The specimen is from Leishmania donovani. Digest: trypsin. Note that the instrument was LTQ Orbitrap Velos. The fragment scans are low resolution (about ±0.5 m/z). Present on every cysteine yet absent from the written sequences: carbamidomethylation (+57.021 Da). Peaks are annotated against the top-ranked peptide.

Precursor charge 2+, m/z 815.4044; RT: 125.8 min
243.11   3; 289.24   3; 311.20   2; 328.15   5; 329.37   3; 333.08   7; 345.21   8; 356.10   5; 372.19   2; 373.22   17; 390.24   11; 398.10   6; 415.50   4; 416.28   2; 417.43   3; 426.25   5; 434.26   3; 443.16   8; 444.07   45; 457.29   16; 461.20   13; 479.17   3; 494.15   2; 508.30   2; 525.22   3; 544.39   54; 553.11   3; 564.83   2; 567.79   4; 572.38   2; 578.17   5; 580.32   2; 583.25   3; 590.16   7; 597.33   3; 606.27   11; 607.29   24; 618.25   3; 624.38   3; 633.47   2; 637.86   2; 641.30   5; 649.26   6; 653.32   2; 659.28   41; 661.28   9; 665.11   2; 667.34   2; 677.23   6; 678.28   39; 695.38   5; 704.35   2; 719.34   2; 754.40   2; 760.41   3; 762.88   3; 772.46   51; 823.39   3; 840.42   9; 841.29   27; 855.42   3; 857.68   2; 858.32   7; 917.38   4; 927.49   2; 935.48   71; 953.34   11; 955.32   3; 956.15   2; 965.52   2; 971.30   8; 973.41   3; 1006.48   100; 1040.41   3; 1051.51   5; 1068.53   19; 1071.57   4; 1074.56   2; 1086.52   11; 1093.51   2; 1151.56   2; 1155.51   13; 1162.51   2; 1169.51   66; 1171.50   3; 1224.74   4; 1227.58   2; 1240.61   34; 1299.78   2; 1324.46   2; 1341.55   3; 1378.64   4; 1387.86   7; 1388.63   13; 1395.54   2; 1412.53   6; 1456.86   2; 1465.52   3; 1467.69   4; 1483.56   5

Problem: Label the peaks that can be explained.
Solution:
| m/z | ion |
|---|---|
| 289.24 | y3 |
| 457.29 | y5 |
| 544.39 | y6 |
| 659.28 | y7 |
| 772.46 | y8 |
| 935.48 | y9 |
| 1006.48 | y10 |
| 1169.51 | y11 |
| 1240.61 | y12 |
| 243.11 | b2 |
| 390.24 | b3 |
| 461.20 | b4 |
| 624.38 | b5 |
| 695.38 | b6 |
| 858.32 | b7 |
| 971.30 | b8 |
| 1086.52 | b9 |
| 1341.55 | b12 |
| 641.30 | y7-H2O |
| 754.40 | y8-H2O |
| 917.38 | y9-H2O |
| 1151.56 | y11-H2O |
| 372.19 | b3-H2O |
| 373.22 | b3-NH3 |
| 443.16 | b4-H2O |
| 606.27 | b5-H2O |
| 607.29 | b5-NH3 |
| 677.23 | b6-H2O |
| 678.28 | b6-NH3 |
| 840.42 | b7-H2O |
| 841.29 | b7-NH3 |
| 953.34 | b8-H2O |
| 1068.53 | b9-H2O |
| 1155.51 | b10-H2O |
| 1395.54 | b13-NH3 |

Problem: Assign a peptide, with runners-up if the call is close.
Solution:
1. QNFAYAYLDSPAAAK | very high, 99%

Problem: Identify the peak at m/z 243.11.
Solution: m/z 243.11 corresponds to b2, i.e. the first 2 residues (QN), charge 1+.

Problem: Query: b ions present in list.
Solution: b2, b3, b4, b5, b6, b7, b8, b9 and b12.

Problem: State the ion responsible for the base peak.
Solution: At m/z 1006.48: y10, corresponding to the last 10 residues (AYLDSPAAAK), charge 1+.